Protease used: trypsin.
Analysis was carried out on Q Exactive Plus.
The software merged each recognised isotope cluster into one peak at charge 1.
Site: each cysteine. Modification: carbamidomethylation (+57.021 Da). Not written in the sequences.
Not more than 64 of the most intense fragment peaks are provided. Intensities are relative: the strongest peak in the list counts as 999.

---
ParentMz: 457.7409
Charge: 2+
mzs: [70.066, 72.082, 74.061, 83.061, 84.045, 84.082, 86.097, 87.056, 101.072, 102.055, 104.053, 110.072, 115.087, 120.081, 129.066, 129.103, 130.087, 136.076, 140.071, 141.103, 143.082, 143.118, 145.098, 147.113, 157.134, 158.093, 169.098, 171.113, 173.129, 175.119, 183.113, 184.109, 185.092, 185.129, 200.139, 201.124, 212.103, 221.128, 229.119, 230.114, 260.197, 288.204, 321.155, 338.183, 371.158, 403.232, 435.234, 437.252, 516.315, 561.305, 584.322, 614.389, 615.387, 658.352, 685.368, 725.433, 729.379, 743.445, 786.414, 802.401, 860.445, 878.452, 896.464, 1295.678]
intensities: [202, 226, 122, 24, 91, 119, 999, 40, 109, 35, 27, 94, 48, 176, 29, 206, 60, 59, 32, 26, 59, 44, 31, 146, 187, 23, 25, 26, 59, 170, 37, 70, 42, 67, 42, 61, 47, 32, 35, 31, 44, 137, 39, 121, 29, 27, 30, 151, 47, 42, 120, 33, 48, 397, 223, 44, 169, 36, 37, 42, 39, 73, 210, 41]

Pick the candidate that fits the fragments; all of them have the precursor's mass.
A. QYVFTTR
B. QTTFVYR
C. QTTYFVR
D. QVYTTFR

B
Per candidate, the matched b and y ions number 2 for A, 7 for B, 5 for C and 2 for D.

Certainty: firm, 99%
Ions assigned: imm V = 72.082; imm T = 74.061; imm Q-17 = 84.045; a1 = 101.072; imm F = 120.081; imm Y = 136.076; y1-17 = 158.093; y1 = 175.119; b2-18 = 212.103; b2 = 230.114; y2-17 = 321.155; y2 = 338.183; y3 = 437.252; y4 = 584.322; y5 = 685.368; y6 = 786.414